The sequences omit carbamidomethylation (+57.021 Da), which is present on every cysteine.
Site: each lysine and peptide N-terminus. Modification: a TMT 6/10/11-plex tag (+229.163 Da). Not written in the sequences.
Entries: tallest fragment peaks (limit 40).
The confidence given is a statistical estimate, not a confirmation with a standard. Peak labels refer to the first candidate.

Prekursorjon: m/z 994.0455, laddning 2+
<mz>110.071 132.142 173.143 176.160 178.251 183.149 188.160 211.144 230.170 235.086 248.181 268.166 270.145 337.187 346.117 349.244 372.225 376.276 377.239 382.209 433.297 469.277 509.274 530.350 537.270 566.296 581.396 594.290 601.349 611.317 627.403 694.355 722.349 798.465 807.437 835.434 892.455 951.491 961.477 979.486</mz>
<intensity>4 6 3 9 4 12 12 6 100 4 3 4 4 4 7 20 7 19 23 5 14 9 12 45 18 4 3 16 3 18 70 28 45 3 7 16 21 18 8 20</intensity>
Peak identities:
| m/z | ion |
|---|---|
| 376.276 | y1+ +K |
| 433.297 | y2+ +G |
| 530.350 | y3+ +P |
| 627.403 | y4+ +P |
| 798.465 | y6+ +GN |
| 377.239 | b1+ +F |
| 537.270 | b2+ +C |
| 594.290 | b3+ +G |
| 722.349 | b4+ +Q |
| 835.434 | b5+ +L |
| 892.455 | b6+ +G |
| 979.486 | b7+ +S |
| 961.477 | b7-H2O+ |
| 349.244 | a1+ |
| 509.274 | a2+ |
| 566.296 | a3+ |
| 694.355 | a4+ |
| 807.437 | a5+ |
| 951.491 | a7+ |
| 183.149 | int. PL-CO |
| 211.144 | int. PL |
| 268.166 | int. PLG |
| 346.117 | int. CGQ |
| 382.209 | int. PLGN |
| 230.170 | tag ion |
Assignment: FCGQLGSPLGNPPGK (secure, 99%)
Molecular formula: C83[13C]8H145N21[15N]2O24S
Monoisotopic mass: 1986.0763 Da
Error: +0.1 ppm
Share of listed intensity explained: 85%
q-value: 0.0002
From protein: Complement C1r subcomponent (C1R, P00736)
Protein positions: 88-102

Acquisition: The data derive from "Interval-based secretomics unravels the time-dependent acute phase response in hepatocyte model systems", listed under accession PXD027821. This one is from Homo sapiens. Sample details: material: secretome (cell culture supernatant). Digested with trypsin. Note that the instrument was Q Exactive.